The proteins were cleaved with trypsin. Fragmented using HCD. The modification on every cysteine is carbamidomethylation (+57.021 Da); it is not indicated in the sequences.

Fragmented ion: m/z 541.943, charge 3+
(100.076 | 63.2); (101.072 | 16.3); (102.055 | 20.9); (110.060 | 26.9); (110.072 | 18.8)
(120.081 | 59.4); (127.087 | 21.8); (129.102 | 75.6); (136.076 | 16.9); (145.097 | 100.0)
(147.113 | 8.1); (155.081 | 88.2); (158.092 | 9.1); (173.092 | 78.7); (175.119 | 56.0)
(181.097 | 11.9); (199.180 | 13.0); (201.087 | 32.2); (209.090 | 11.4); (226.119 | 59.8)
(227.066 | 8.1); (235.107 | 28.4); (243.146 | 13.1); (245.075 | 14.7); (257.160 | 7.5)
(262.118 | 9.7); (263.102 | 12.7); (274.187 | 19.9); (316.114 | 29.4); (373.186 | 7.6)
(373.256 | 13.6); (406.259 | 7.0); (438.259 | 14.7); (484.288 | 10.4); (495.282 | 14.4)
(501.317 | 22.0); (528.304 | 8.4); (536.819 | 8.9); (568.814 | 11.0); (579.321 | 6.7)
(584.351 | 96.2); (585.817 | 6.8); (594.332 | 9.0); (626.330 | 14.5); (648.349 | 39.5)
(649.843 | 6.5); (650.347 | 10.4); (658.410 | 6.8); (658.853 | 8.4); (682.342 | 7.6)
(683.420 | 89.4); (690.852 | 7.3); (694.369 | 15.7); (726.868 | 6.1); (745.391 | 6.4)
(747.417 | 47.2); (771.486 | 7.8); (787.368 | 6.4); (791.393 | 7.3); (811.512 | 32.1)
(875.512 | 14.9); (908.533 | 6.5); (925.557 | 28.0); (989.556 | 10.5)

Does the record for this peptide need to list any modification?
Yes. On the peptide: oxidation on M10.

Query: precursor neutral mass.
Take the m/z, subtract 1.00728, multiply what remains by 3, and you get 1622.807 Da.

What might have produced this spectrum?
ATAEDFNKVM[Oxidation]QVVR (high, 99%)

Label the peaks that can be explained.
a2: 145.097
y5-CH4SO: 584.351
y6-CH4SO: 683.420
b2-H2O: 155.081
b2: 173.092
b3-H2O: 226.119
F immonium: 120.081
y1: 175.119
y6: 747.417
y5: 648.349
internal-AE: 201.087
y7-CH4SO: 811.512
internal-AED: 316.114
internal-DF-CO: 235.107
y8-CH4SO: 925.557
y4: 501.317
E immonium: 102.055
y2: 274.187
Q immonium: 101.072
y7: 875.512
internal-ED: 245.075
y7(2+): 438.259
y10(2+): 626.330
y8(2+): 495.282
y3: 373.256
internal-NK: 243.146
internal-DF: 263.102
y9(2+): 568.814
y8: 989.556
y4-NH3: 484.288
internal-FN: 262.118
y1-NH3: 158.092
y10-CH4SO(2+): 594.332
y9-CH4SO(2+): 536.819
y11-CH4SO(2+): 658.853
internal-ED-H2O: 227.066
y11-NH3(2+): 682.342
y2-NH3: 257.160
y11(2+): 690.852
y7-CH4SO(2+): 406.259

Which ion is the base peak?
The ion a2 accounts for m/z 145.097: the first 2 residues (AT), charge 1+, minus CO.

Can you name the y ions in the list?
y1, y2, y3, y4, y5, y6, y7, y8, y9, y10 and y11.